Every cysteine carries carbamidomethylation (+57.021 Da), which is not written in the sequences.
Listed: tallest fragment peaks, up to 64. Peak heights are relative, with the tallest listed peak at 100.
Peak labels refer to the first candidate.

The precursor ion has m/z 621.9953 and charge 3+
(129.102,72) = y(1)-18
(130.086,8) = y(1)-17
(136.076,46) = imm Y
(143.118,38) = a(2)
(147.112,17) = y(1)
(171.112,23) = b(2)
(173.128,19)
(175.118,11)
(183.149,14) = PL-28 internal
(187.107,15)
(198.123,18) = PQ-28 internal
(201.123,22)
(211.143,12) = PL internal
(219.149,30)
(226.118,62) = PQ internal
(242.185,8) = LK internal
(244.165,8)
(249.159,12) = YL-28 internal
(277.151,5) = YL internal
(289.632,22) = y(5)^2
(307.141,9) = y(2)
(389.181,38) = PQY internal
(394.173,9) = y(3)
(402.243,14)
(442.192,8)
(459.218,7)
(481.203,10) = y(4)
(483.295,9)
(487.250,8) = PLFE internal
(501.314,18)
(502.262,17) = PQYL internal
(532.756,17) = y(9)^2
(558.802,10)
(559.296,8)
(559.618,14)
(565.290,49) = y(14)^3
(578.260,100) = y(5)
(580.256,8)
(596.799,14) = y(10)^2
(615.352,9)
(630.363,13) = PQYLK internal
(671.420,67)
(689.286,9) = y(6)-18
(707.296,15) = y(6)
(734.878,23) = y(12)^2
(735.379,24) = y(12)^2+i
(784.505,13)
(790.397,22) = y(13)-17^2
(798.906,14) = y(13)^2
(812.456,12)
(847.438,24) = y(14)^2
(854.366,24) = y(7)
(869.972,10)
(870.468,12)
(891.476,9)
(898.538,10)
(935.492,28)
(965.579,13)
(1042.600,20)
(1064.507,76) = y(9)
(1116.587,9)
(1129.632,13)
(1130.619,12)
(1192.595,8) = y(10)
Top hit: VAPQYLKPLFEPSSCK, confident, 99%
Calculated monoisotopic mass: 1862.9601 Da
Error: +2.2 ppm
Intensity explained: 67%

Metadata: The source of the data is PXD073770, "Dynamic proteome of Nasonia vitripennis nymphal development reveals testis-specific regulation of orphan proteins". The analysed material came from Nasonia vitripennis. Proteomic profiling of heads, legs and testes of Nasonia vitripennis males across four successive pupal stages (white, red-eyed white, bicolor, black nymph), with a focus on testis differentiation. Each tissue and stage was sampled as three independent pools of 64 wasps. Protease: trypsin. The peptides were measured on Q Exactive HF.